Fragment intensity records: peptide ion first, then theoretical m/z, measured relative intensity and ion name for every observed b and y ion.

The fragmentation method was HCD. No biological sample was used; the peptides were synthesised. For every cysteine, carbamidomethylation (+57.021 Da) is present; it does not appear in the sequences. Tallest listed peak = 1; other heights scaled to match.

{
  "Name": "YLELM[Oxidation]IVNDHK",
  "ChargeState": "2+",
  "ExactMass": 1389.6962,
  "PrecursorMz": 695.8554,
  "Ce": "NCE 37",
  "moz": [147.113,277.155,284.172,399.199,406.197,436.718,493.260,513.242,519.281,557.782,612.310,666.317,725.394,872.429,985.514,1114.556,1227.640],
  "height": [0.13,1.00,0.92,0.19,0.41,0.04,0.03,0.47,0.06,0.02,0.53,0.03,0.38,0.18,0.10,0.09,0.01],
  "label": ["y1","b2","y2","y3","b3","y7++","y8++","y4","b4","y9++","y5","b5","y6","y7","y8","y9","y10"]
}

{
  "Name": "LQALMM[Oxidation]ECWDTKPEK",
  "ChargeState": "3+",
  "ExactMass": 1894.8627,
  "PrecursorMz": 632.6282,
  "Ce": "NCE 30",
  "moz": [147.113,242.150,276.155,301.679,313.187,359.193,373.208,426.271,452.232,501.303,532.247,557.312,596.769,602.351,670.286,717.378,735.807,792.349,827.867,891.897,903.457,1063.488,1192.530,1339.566,1470.606],
  "height": [0.10,0.60,0.04,0.02,0.26,0.01,0.61,0.03,0.01,0.08,0.04,0.03,0.04,0.20,0.21,0.16,0.47,0.27,1.00,0.13,0.17,0.14,0.14,0.07,0.03],
  "label": ["y1","b2","y2","y5++","b3","y6++","y3","b4","y7++","y4","y8++","b5","y9++","y5","y10++","y6","y11++","y12++","y13++","y14++","y7","y8","y9","y10","y11"]
}

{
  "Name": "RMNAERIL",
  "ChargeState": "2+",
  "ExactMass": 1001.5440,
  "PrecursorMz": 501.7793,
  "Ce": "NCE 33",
  "moz": [132.102,245.186,288.149,301.639,379.690,401.287,402.192,436.232,473.229,530.330,601.367,602.271,715.410,846.450],
  "height": [0.24,0.09,0.06,0.05,1.00,0.26,0.13,0.10,0.29,0.04,0.12,0.42,0.31,0.47],
  "label": ["y1","y2","b2","b5++","b6++","y3","b3","b7++","b4","y4","y5","b5","y6","y7"]
}

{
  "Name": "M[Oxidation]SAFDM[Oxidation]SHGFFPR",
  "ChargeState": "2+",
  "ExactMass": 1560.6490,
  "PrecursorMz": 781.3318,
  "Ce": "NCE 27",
  "moz": [175.119,235.075,272.172,306.112,419.240,453.180,497.732,555.245,566.309,568.207,623.330,628.779,664.298,707.814,760.389,847.421,939.333,994.456,996.355,1109.483,1143.423,1256.552,1290.492,1327.589],
  "height": [0.20,0.80,0.79,0.55,0.68,0.15,0.13,0.23,0.15,0.22,1.00,0.43,0.64,0.32,0.43,0.46,0.08,0.45,0.05,0.56,0.16,0.57,0.21,0.21],
  "label": ["y1","b2","y2","b3","y3","b4","y8++","y9++","y4","b5","y5","y10++","y11++","y12++","y6","y7","b8","y8","b9","y9","b10","y10","b11","y11"]
}

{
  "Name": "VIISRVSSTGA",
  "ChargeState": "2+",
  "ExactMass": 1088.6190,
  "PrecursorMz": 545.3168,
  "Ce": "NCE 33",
  "moz": [147.076,213.160,248.124,326.244,335.156,569.377,668.445,677.358,755.477,764.390,842.509,877.474,943.557,990.558,1000.579],
  "height": [0.12,0.28,0.04,0.01,0.01,0.03,0.02,0.03,0.05,0.29,0.06,1.00,0.06,0.09,0.02],
  "label": ["y2","b2","y3","b3","y4","b5","b6","y7","b7","y8","b8","y9","b9","y10","b10"]
}

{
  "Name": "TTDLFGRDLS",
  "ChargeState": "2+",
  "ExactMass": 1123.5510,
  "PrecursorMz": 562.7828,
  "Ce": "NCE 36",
  "moz": [106.050,203.103,219.134,318.130,431.214,490.262,547.283,694.352,807.436,906.432,922.463,1023.511],
  "height": [0.03,0.23,0.01,0.37,0.03,0.03,0.56,1.00,0.55,0.13,0.90,0.09],
  "label": ["y1","b2","y2","b3","b4","y4","y5","y6","y7","b8","y8","y9"]
}

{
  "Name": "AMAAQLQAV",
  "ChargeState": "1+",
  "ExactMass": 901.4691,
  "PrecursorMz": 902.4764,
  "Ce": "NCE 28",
  "moz": [118.086,189.123,203.085,274.122,317.182,345.159,430.266,473.218,586.302,629.362,700.399,714.360,785.397],
  "height": [0.05,0.01,0.20,0.62,0.16,0.57,0.18,0.80,1.00,0.06,0.02,0.44,0.45],
  "label": ["y1","y2","b2","b3","y3","b4","y4","b5","b6","y6","y7","b7","b8"]
}

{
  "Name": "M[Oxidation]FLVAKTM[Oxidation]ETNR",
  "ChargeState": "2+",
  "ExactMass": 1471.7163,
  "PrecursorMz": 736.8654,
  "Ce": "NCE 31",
  "moz": [175.119,289.162,295.111,390.210,408.195,448.219,483.737,507.264,519.252,533.271,578.301,589.814,663.348,666.288,767.335,895.430,966.467,1065.536,1178.620],
  "height": [0.16,0.04,0.54,0.10,1.00,0.07,0.12,0.15,0.06,0.09,0.08,0.18,0.07,0.07,0.41,0.28,0.68,0.44,0.16],
  "label": ["y1","y2","b2","y3","b3","y7++","y8++","b4","y4","y9++","b5","y10++","y11++","y5","y6","y7","y8","y9","y10"]
}

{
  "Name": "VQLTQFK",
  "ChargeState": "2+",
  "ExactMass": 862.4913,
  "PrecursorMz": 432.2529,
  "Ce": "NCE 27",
  "moz": [147.113,228.134,262.147,294.181,341.218,382.719,422.240,523.287,636.372,764.430],
  "height": [0.03,0.40,0.01,0.14,0.02,0.04,0.07,0.25,1.00,0.23],
  "label": ["y1","b2","y4++","y2","b3","y6++","y3","y4","y5","y6"]
}

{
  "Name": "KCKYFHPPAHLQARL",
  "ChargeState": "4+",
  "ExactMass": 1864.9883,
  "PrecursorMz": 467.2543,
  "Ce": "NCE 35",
  "moz": [132.102,288.203,289.133,300.695,334.866,359.240,369.224,380.553,404.743,432.713,453.269,481.239,487.299,501.796,526.628,529.766,565.284,570.325,579.972,600.383,633.814,643.859,725.391,737.442,808.479,864.419,905.532,1002.584],
  "height": [0.09,0.01,0.04,0.04,0.13,0.12,0.16,0.03,0.07,0.11,0.40,0.02,0.38,1.00,0.04,0.02,0.08,0.05,0.12,0.25,0.07,0.02,0.06,0.06,0.05,0.05,0.12,0.07],
  "label": ["y1","y2","b2","y5++","y9+++","y3","y6++","y10+++","y7++","b6++","y8++","b7++","y4","y9++","y13+++","b8++","b9++","y10++","y14+++","y5","b10++","y11++","y12++","y6","y7","b6","y8","y9"]
}

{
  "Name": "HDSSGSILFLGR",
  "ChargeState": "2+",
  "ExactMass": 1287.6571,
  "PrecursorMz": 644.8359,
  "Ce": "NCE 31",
  "moz": [175.119,232.140,253.093,340.125,345.224,427.157,475.277,484.179,492.293,571.211,605.377,684.295,718.461,797.379,805.493,862.515,944.447,949.547,1036.579,1057.531,1151.605],
  "height": [0.07,0.05,0.90,0.07,0.05,0.03,0.01,0.02,0.10,0.02,0.08,0.03,0.05,0.07,0.06,0.16,0.04,0.22,1.00,0.02,0.81],
  "label": ["y1","y2","b2","b3","y3","b4","y9++","b5","y4","b6","y5","b7","y6","b8","y7","y8","b9","y9","y10","b10","y11"]
}

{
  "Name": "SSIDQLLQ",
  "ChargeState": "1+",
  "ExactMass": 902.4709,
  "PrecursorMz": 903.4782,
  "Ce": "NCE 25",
  "moz": [147.076,260.160,288.155,373.245,403.182,501.303,531.241,616.330,644.325,729.414,757.409],
  "height": [0.08,0.09,0.03,0.09,0.12,0.10,0.34,0.29,1.00,0.17,0.54],
  "label": ["y1","y2","b3","y3","b4","y4","b5","y5","b6","y6","b7"]
}

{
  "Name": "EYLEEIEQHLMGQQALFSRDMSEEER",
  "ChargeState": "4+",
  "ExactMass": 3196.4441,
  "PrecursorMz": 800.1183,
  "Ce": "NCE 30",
  "moz": [175.119,293.113,304.162,406.197,433.204,643.278,699.820,722.002,735.338,764.688,780.319,807.702,845.397,863.397,888.411,891.907,931.425,957.428,969.120,1013.970,1082.499,1146.528,1211.050,1267.592],
  "height": [0.23,0.44,0.24,0.07,0.07,0.12,0.16,0.27,0.25,0.05,0.04,0.39,0.67,0.13,0.75,0.76,1.00,0.88,0.65,0.79,0.41,0.21,0.21,0.07],
  "label": ["y1","b2","y2","b3","y3","y10++","y11++","y18+++","y12++","y19+++","y6","y20+++","y21+++","y14++","y22+++","y15++","y23+++","y16++","y24+++","y17++","y18++","y19++","y20++","y21++"]
}